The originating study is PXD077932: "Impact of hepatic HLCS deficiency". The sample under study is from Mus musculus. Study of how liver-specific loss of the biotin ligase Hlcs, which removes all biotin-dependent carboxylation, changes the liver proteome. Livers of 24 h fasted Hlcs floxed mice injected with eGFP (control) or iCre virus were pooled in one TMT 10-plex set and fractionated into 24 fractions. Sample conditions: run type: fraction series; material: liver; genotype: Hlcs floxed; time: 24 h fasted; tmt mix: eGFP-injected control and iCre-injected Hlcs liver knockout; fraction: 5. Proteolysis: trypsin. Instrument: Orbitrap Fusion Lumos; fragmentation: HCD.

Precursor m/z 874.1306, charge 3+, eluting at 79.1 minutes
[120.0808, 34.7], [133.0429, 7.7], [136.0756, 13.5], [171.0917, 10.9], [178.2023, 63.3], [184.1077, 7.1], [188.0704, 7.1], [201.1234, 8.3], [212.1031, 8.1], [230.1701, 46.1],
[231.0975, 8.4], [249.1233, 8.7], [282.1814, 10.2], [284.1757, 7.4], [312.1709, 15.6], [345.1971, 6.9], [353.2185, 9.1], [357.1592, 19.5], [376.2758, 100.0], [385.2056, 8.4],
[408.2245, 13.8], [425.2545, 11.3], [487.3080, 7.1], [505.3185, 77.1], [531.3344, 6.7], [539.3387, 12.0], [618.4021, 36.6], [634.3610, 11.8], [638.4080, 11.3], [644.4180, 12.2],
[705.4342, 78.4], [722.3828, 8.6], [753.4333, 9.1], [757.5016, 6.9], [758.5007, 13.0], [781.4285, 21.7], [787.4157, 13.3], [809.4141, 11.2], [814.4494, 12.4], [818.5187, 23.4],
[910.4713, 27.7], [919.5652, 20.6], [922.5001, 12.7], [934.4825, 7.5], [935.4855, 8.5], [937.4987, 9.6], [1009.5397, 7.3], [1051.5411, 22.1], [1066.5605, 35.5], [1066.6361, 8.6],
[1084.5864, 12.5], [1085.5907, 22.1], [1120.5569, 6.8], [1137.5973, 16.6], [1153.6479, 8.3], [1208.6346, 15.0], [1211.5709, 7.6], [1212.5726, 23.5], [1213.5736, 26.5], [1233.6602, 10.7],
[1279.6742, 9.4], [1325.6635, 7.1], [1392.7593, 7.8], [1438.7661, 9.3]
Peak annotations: 120.08: Imm-F, 133.04: Imm-C(cam), 184.11: a2, 201.12: internal SL, 212.10: b2, 230.17: cleaved tag, 231.10: internal TE, 249.12: internal FT, 353.22: y4++, 376.28: y1, 408.22: b4, 487.31: y2-H2O, 505.32: y2, 618.40: y3, 705.43: y4, 722.38: b7, 809.41: b8, 818.52: y5, 919.57: y6, 922.50: b9, 1051.54: b10, 1066.64: y7, 1211.57: b11
Putative IDs: {"NPPVNSLSLEC(cam)LTEFTISLEK(tmt)": "99%"}
Modified residues: carbamidomethylation on C11 and a TMT 6/10/11-plex tag on K21
Formula: C113[13C]4H191N26[15N]O38S
Mass error: +1.2 ppm
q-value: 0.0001
Precursor neutral mass: 2619.370 Da
Order not fixed by the main ion series: N1-P2, P3-V4, N5-L7, L12-E14